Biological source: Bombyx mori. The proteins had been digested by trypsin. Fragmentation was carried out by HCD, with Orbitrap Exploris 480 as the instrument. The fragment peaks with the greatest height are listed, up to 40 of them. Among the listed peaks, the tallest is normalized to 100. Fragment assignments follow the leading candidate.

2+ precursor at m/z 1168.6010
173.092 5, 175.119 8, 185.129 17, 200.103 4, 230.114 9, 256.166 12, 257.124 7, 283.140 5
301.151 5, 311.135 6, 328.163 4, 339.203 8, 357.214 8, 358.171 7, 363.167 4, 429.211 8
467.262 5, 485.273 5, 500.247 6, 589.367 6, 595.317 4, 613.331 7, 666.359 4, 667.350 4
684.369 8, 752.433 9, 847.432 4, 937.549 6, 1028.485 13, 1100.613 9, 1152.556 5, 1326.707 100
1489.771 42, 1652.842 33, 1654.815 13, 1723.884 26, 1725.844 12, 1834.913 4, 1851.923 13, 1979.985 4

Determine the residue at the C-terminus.
It is arginine (R).

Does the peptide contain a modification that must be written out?
Affirmative: carbamidomethylation on K13.

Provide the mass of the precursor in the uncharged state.
Take the m/z, subtract 1.00728, multiply what remains by 2, and you get 2335.187 Da.

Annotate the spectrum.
{"175.12": "y1 +R", "589.37": "y5", "752.43": "y6 +Y", "937.55": "y7 +K[Carbamidomethyl]", "1100.61": "y8 +Y", "1326.71": "y10 +PE", "1489.77": "y11 +Y", "1652.84": "y12 +Y", "1723.88": "y13 +A", "1851.92": "y14 +Q", "1979.99": "y15 +Q", "185.13": "b2 +AL", "256.17": "b3 +A", "357.21": "b4 +T", "485.27": "b5 +Q", "613.33": "b6 +Q", "684.37": "b7 +A", "847.43": "b8 +Y", "1834.91": "y14-NH3", "339.20": "b4-H2O", "467.26": "b5-H2O", "595.32": "b6-H2O", "666.36": "b7-H2O", "173.09": "internal AT", "200.10": "internal QA", "230.11": "internal TQ", "257.12": "internal QQ", "283.14": "internal ATQ-H2O", "301.15": "internal ATQ", "328.16": "internal QQA", "358.17": "internal TQQ", "363.17": "internal QAY", "429.21": "internal ATQQ"}

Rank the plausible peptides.
1. ALATQQAYYPEYK[Carbamidomethyl]YTSILR (90%)

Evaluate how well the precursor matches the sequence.
Referenced to the computed m/z of 1168.5997, the error is +1.1 ppm.

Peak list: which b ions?
b2, b3, b4, b5, b6, b7 and b8.

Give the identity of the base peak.
That peak, m/z 1326.707, is y10: the last 10 residues (PEYKYTSILR), charge 1+.

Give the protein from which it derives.
Vitellogenin (VG, Q27309), residues 1646 to 1664 (shared; other genes: 1).